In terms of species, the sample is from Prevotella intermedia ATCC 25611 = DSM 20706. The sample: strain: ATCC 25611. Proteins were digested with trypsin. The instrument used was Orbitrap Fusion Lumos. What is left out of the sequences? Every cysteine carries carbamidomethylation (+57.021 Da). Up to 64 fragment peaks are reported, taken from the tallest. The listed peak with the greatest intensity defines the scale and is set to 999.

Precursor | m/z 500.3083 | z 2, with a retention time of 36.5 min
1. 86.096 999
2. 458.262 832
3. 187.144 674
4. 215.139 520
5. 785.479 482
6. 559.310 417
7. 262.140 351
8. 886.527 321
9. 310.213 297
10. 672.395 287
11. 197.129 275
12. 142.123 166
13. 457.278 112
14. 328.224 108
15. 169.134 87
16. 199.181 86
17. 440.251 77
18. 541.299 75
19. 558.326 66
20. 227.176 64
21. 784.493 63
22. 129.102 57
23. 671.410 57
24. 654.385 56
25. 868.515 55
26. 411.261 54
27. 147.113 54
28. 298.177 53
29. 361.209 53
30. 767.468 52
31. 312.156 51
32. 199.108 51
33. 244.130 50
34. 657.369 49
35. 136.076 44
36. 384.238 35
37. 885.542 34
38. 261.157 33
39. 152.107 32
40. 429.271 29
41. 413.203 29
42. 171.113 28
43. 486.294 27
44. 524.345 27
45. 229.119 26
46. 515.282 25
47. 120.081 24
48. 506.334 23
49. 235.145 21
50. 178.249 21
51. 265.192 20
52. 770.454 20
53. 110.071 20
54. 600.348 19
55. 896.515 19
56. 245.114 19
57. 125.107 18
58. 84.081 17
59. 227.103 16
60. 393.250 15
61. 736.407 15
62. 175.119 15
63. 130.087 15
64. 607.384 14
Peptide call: ITLLTPVN[Deamidated]K [weak]; LTLLTPVN[Deamidated]K [weak]
Ions assigned for the leading candidate: 84.08 = Imm-K-NH3; 86.10 = Imm-L/I; 129.10 = y1-H2O; 130.09 = y1-NH3; 147.11 = y1; 171.11 = internal-TP-CO; 187.14 = a2; 197.13 = b2-H2O; 199.11 = internal-TP; 199.18 = internal-LL-CO; 215.14 = b2; 227.18 = internal-LL; 244.13 = y2-H2O; 245.11 = y2-NH3; 262.14 = y2; 298.18 = internal-TPV; 310.21 = b3-H2O; 312.16 = internal-PVN[Deamidated]; 328.22 = b3; 361.21 = y3; 384.24 = y7-H2O(2+); 411.26 = internal-LTPV; 413.20 = internal-TPVN[Deamidated]; 429.27 = internal-TLLT; 440.25 = y4-H2O; 458.26 = y4; 524.35 = b5-H2O; 541.30 = y5-H2O; 559.31 = y5; 654.39 = y6-H2O; 672.40 = y6; 767.47 = y7-H2O; 785.48 = y7; 868.52 = y8-H2O; 886.53 = y8